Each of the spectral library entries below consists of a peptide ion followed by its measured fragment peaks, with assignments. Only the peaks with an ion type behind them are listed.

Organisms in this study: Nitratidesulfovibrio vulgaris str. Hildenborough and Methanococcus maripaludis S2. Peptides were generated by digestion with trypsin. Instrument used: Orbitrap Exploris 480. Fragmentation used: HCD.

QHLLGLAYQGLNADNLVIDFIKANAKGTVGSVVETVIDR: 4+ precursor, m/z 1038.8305
120.08 22 imm F; 136.08 29 imm Y; 175.12 30 y1; 249.10 23 b2-NH3; 266.13 26 b2;
362.18 23 b3-NH3; 379.21 35 b3; 475.27 15 b4-NH3; 492.29 14 b4; 532.29 27 b5-NH3;
541.30 13 b10^2; 603.35 17 y5; 645.38 20 b6-NH3; 662.40 25 b6; 681.87 15 b13-NH3^2;
716.42 22 b7-NH3; 732.39 19 y6; 733.44 31 b7; 804.92 13 b15^2; 805.42 17 b15^2 M+1;
831.46 35 y7; 852.45 17 b16-H2O^2; 852.95 39 b16-NH3^2; 858.47 13 y17^2; 861.46 26 b16^2;
896.51 19 b8; 902.49 14 b17-NH3^2; 922.53 21 y18^2; 1007.54 21 b9-NH3; 1017.57 24 y9;
1024.56 21 b9; 1034.56 52 precursor-NH3^4; 1034.82 100 precursor-NH3^4 M+1; 1035.07 98 precursor-NH3^4 M+2; 1052.60 22 y20^2;
1074.58 50 y10; 1110.11 36 y21^2; 1140.61 15 y32^3; 1166.66 66 y22^2; 1216.21 46 y23^2;
1272.73 13 y24^2; 1331.71 32 y13; 1387.27 22 y26^2; 1479.81 16 y28^2; 1480.32 36 y28^2 M+1;
1564.84 14 y30^2
Estimated probability: 90%